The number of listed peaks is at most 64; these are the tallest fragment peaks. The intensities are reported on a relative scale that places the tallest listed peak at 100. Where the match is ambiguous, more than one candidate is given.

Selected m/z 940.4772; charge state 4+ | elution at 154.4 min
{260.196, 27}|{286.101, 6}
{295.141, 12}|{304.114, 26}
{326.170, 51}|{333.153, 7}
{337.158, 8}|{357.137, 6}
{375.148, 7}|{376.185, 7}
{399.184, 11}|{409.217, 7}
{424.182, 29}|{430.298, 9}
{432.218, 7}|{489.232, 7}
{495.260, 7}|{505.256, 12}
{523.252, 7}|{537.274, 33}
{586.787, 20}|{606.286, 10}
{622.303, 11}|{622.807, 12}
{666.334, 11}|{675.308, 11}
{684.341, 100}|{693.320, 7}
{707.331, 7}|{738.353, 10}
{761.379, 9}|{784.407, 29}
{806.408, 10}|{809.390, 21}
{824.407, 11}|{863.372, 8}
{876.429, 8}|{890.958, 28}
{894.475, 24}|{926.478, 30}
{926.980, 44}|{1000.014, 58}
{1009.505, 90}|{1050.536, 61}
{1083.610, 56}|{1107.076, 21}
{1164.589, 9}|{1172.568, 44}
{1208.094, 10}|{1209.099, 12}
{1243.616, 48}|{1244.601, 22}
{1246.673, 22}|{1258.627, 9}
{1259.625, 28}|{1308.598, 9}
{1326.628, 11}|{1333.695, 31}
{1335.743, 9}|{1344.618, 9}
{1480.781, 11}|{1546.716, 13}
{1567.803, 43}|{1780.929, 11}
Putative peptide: TVAHQFPLDYATSDLTFANVSFSYPSRPSEAVLK (confident, 99%)
Modified residues: none
Molecular formula: C172H256N42O53
Bond coverage: 21 of 33
Source protein: Alpha-factor-transporting ATPase (STE6, P12866)
Stretches of unproven order: T1-H4, P7-L8, N19-V20, P25-E30, A31-V32, L33-K34
Peak annotations: y2 at 260.196, int(TSD-H2O) at 286.101, int(TSD) at 304.114, int(PLD) at 326.170, int(FAN) at 333.153, int(AHQ) at 337.158, int(ATSD) at 375.148, b4 at 409.217, y4 at 430.298, int(PLDY) at 489.232, b9(2+) at 505.256, b5 at 537.274, b10(2+) at 586.787, b11(2+) at 622.303, b11(2+) iso1 at 622.807, b6-H2O at 666.334, b6 at 684.341, b13-H2O(2+) at 707.331, y14(2+) at 784.407, y16(2+) at 890.958, b8 at 894.475, y17(2+) at 926.478, y17(2+) iso1 at 926.980, y18(2+) at 1000.014, b9 at 1009.505, y19(2+) at 1050.536, y10 at 1083.610, y20(2+) at 1107.076, y21(2+) at 1164.589, b10 at 1172.568, y22(2+) at 1208.094, b11 at 1243.616, y11 at 1246.673, y23(2+) at 1258.627, b12-H2O at 1326.628, y12 at 1333.695, y13 at 1480.781, b14 at 1546.716, y14 at 1567.803, y16 at 1780.929

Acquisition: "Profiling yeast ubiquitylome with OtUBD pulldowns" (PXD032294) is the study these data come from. The sample was sourced from Saccharomyces cerevisiae. Yeast grown in YPD to mid-log phase and lysed by cryogrinding with NEM. Lysate was native or urea-denatured, then pulled down with OtUBD or control resin and eluted with glycine pH 2.5. Proteins were MMTS-alkylated, trypsin-digested and analysed by LC-MS/MS on a Q Exactive. Conditions of this sample: material: whole cell lysate, affinity pulldown eluate; medium: YPD; time: mid-exponential phase. The protein sample was treated with trypsin for digestion. Spectrometer: Q Exactive.